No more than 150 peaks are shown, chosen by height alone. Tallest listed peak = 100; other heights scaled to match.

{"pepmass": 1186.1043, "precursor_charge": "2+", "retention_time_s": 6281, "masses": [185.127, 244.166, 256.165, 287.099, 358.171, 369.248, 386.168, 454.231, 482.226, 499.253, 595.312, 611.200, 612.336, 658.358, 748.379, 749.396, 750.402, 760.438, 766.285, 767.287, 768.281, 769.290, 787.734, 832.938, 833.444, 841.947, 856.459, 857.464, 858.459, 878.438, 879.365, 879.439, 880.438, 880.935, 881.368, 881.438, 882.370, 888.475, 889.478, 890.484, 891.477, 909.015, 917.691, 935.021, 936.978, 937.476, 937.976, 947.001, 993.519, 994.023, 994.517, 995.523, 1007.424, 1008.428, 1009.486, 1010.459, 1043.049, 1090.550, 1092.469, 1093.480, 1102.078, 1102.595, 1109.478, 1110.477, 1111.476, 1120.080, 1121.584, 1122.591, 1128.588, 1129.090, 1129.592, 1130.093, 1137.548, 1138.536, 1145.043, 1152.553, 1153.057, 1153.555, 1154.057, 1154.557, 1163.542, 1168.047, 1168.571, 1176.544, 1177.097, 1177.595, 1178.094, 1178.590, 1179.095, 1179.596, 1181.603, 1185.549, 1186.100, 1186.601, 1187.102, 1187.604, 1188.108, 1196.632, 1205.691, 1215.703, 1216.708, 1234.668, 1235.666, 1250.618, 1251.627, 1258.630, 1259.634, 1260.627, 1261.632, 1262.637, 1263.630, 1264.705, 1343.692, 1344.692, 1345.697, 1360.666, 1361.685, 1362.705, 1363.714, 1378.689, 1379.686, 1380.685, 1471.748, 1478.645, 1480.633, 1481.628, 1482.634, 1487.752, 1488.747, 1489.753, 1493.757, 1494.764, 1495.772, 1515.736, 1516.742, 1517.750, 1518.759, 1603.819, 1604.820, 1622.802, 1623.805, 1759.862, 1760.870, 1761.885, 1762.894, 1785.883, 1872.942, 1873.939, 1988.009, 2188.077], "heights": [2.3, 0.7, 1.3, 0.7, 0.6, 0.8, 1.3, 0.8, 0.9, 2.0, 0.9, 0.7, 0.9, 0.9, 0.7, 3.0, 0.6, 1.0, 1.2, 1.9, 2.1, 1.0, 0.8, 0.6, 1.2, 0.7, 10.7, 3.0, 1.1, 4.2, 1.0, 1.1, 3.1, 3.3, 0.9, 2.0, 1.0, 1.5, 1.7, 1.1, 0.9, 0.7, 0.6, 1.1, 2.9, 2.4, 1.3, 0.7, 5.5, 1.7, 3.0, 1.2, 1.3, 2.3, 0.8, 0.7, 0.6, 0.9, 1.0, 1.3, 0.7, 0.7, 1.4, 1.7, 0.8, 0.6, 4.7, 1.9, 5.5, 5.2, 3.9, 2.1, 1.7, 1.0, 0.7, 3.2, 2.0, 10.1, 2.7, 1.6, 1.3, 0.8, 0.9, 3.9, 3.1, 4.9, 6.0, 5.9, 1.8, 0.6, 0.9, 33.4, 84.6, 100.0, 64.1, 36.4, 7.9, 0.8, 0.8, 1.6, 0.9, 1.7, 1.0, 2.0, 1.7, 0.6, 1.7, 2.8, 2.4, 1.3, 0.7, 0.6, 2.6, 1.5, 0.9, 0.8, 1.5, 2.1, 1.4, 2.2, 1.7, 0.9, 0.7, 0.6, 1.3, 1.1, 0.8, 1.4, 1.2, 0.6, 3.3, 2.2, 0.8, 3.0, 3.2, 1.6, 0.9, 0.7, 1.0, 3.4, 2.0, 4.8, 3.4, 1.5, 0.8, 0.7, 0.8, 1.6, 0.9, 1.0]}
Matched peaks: y1 +R[Label:13C(6)15N(4)] at 185.127, y2 +A at 256.165, y3 +I at 369.248, y6 +ASM at 658.358, y8 +PT at 856.459, y9 +H at 993.519, y10 +Q at 1121.584, y11 +I at 1234.668, y12 +Q at 1362.705, y13 +M at 1493.757, y14 +E at 1622.802, y15 +H at 1759.862, y15(2+) at 880.438, y16 +L at 1872.942, y16(2+) at 936.978, y18(2+) +VL at 1043.049, y20(2+) +GN at 1128.588, b3 +DGN at 287.099, b4 +V at 386.168, b5 +L at 499.253, b6 +L at 612.336, b7 +H at 749.396, b8 +E at 878.438, b9 +M at 1009.486, b10 +Q at 1137.548, b11 +I at 1250.618, b12 +Q at 1378.689, b13 +H at 1515.736, y20-17(2+) at 1120.080, b5-17 at 482.226, b6-17 at 595.312, b12-18 at 1360.666, a4 at 358.171, a13 at 1487.752, precursor-18(2+) at 1177.097, precursor-17(2+) at 1177.595, precursor(2+) at 1186.100, b7+i at 750.402, y8+i at 857.464, b8+i at 879.439, y15(2+)+i at 880.935, y15(2+)+2i at 881.438, y16(2+)+i at 937.476, y16(2+)+2i at 937.976, y9+i at 994.517, y9+2i at 995.523, y10+i at 1122.591, y20(2+)+i at 1129.090, y20(2+)+2i at 1129.592, y20(2+)+3i at 1130.093, precursor-17(2+)+i at 1178.094, precursor-17(2+)+2i at 1178.590, precursor-17(2+)+3i at 1179.095, precursor(2+)+i at 1186.601, precursor(2+)+2i at 1187.102, precursor(2+)+3i at 1187.604, y11+i at 1235.666, b11+i at 1251.627, y12+i at 1363.714, b12+i at 1379.686, b12+2i at 1380.685, a13+i at 1488.747, a13+2i at 1489.753, y13+i at 1494.764, y13+2i at 1495.772, b13+i at 1516.742, b13+2i at 1517.750, b13+3i at 1518.759, y14+i at 1623.805, y15+i at 1760.870, y15+2i at 1761.885, y15+3i at 1762.894, y16+i at 1873.939
Top hit: DGNVLLHEMQIQHPTASMIAR[Label:13C(6)15N(4)] [99%]
Elemental formula: C94[13C]6H165N27[15N]4O31S2 | Mass error: +5.4 ppm | Bond coverage: 16 of 20 | Protein match: Chaperonin containing TCP1 subunit 6 (CCT6, Q9VXQ5) | Residues: 59-79 | Taxon: Drosophila melanogaster | Order taken from the database: G2-N3, P14-T15, A16-M18

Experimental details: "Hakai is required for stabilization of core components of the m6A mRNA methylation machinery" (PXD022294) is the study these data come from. In terms of species, the sample is from Drosophila melanogaster. For digestion, trypsin was used. Setup: Q Exactive Plus, HCD.